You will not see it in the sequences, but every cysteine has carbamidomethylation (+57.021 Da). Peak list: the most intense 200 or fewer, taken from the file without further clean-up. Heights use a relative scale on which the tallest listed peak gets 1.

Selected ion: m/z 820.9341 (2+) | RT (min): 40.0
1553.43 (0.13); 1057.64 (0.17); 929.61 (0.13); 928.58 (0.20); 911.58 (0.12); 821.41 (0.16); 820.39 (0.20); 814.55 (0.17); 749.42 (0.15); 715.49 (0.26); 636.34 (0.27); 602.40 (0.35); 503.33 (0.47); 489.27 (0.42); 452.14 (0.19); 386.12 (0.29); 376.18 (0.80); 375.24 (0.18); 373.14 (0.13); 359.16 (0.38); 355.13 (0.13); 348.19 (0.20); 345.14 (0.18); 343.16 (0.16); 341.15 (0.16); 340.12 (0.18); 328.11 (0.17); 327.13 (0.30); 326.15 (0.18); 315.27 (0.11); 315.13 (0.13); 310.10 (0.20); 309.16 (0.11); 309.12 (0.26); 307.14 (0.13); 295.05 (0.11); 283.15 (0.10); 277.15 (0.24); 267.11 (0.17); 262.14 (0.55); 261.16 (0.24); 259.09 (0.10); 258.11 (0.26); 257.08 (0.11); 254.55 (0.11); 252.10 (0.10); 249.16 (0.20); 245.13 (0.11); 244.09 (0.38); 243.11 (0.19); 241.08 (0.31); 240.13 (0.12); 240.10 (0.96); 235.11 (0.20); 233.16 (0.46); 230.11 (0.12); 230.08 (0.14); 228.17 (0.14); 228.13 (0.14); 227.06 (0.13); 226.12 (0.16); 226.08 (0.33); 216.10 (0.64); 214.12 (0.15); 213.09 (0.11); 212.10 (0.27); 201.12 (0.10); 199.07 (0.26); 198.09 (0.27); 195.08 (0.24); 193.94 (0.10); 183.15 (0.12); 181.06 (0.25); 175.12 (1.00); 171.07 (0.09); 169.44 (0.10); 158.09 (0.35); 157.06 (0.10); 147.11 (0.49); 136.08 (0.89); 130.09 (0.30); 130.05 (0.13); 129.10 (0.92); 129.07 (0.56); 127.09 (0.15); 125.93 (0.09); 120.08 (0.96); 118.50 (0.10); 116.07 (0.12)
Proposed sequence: (pyro)-QQSQEENVIVKLSR
Match probability: 99%
Precursor error: +0.4 ppm; Bond coverage: 10 of 13; Neutral mass: 1639.854 Da
Annotation:
- y(1)-NH3, 158.09
- y(1), 175.12
- a(2), 212.10
- b(2), 240.10
- y(2)-NH3, 245.13
- b(3)-H2O, 309.12
- b(3)-NH3, 310.10
- b(3), 327.13
- internal-ENV, 343.16
- internal-SQE, 345.14
- y(3), 375.24
- y(4), 503.33
- y(5), 602.40
- y(6), 715.49
- y(7), 814.55
- y(8), 928.58
- y(9), 1057.64

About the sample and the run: Protein digestion was performed with trypsin. Fragmentation method: HCD.